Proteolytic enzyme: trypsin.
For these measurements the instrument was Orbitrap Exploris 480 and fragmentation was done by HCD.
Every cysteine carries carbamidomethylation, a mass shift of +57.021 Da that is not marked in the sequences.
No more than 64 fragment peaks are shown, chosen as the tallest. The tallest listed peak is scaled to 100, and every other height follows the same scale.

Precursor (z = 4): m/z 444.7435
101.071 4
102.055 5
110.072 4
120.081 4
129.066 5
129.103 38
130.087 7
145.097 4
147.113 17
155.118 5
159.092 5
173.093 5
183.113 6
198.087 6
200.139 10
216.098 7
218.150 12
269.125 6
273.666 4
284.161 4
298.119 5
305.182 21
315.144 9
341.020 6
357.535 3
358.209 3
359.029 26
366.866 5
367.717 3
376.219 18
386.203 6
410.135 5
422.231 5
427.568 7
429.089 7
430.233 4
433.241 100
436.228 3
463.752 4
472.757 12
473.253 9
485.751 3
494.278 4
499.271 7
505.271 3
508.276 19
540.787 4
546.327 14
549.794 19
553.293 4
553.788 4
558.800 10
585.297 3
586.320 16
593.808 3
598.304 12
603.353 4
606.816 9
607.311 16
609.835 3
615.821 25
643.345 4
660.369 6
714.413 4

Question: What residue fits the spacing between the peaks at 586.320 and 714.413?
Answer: The separation is 128.093, consistent with lysine (K) at residue mass 128.095.

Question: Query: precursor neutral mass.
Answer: Multiplying (m/z − 1.00728) by 4 gives a neutral mass of 1774.945 Da.

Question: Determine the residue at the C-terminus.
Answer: K, lysine.

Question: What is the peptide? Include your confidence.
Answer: KAGESIKETATNIGASAK, 99%

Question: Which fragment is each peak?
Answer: 433.241 (y5) | 129.103 (y1-H2O) | 615.821 (b12 2+) | 305.182 (y3) | 549.794 (b11-H2O 2+) | 508.276 (b10 2+) | 376.219 (y4) | 147.113 (y1) | 607.311 (b12-NH3 2+) | 586.320 (b6) | 546.327 (y6) | 472.757 (b9 2+) | 218.150 (y2) | 558.800 (b11 2+) | 200.139 (b2) | 606.816 (b12-H2O 2+) | 216.098 (int(TN)) | 499.271 (b10-H2O 2+) | 130.087 (y1-NH3) | 198.087 (int(TN-H2O)) | 183.113 (b2-NH3) | 386.203 (b4) | 660.369 (y7) | 102.055 (imm. E) | 422.231 (b8 2+) | 129.066 (int(AG)) | 173.093 (int(TA)) | 273.666 (y6 2+) | 463.752 (b9-H2O 2+) | 643.345 (y7-NH3) | 430.233 (int(KETA)) | 714.413 (b7) | 101.071 (int(AG-CO)) | 145.097 (int(TA-CO)) | 358.209 (y4-H2O)

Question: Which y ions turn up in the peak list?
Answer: y1, y2, y3, y4, y5, y6 and y7.

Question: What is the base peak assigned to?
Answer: The ion y5 accounts for m/z 433.241: the last 5 residues (GASAK), charge 1+.

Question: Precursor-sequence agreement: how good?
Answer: The calculated m/z is 444.7429, so the error is +1.4 ppm.

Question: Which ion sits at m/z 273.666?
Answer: At m/z 273.666 the ion is y6 2+, which denotes the last 6 residues (IGASAK), charge 2+.